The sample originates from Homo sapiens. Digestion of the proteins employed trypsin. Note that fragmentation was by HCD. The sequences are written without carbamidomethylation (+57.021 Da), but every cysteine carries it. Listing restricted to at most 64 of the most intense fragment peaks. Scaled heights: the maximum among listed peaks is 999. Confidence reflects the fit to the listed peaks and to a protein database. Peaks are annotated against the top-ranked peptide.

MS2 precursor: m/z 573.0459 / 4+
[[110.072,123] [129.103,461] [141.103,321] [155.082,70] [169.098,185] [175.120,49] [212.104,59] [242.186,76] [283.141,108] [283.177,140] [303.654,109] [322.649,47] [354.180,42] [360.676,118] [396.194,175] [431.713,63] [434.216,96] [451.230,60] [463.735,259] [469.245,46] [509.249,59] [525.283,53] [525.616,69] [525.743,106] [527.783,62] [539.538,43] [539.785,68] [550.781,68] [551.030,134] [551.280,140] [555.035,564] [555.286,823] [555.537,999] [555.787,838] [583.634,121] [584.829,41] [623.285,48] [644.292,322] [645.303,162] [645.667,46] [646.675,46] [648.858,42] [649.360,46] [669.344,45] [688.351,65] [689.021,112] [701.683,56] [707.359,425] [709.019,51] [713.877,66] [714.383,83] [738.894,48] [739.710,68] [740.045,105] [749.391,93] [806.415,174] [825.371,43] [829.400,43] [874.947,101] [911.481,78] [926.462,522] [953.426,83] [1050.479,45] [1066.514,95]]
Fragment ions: 175.120 -> y1 +R | 911.481 -> y8 | 714.383 -> y12^2+ | 740.045 -> y21^3+ | 555.286 -> y21^4+ | 169.098 -> b2 +AP | 283.141 -> b4 +GG | 354.180 -> b5 +A | 396.194 -> b9^2+ | 431.713 -> b10^2+ +A | 141.103 -> a2 | 110.072 -> H immonium | 555.537 -> y21^4+ M+1 | 555.787 -> y21^4+ M+2
Proposed peptide: APGGASVHNAM(+15.99)QLKPGKPNGWR (75%); or APGGASVHNAMQLKPGKPNGW(+15.99)R (10%)
From protein: ADP-ribosylhydrolase ARH1 (ADPRH, P54922)
Protein's organism: Homo sapiens
Measured neutral mass: 2288.154 Da